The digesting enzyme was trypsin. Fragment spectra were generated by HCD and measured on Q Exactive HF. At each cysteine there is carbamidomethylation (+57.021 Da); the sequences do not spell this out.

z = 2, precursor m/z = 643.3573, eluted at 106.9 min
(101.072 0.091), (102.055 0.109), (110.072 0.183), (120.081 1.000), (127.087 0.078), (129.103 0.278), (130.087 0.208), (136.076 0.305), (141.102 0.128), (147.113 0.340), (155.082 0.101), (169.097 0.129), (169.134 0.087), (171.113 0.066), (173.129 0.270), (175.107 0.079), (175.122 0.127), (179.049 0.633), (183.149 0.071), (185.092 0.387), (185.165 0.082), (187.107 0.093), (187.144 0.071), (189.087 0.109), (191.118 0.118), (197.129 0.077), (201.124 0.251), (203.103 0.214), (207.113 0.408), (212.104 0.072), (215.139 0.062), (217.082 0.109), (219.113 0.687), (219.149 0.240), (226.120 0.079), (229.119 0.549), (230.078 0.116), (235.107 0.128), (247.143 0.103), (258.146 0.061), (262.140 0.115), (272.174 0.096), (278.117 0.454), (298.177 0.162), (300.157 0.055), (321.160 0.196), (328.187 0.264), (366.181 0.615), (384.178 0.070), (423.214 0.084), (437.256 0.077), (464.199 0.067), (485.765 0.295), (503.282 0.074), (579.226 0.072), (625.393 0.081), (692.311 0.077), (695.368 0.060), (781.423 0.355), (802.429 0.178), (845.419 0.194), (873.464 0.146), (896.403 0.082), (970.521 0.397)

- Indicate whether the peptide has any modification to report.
  No reportable modification.

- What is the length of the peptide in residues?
  Length: 12 residues.

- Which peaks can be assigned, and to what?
  147.113: y1 +K
503.282: y4 +NLE
802.429: y7 +GLE
873.464: y8 +A
970.521: y9 +P
485.765: y9(2+)
203.103: b2 +TT
129.103: y1-18
130.087: y1-17
258.146: y2-18
185.092: b2-18
298.177: b3-18
175.107: a2
226.120: PAG internal
300.157: GLE internal
102.055: immonium E

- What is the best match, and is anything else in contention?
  {"TTLPAGLENLEK": 0.99}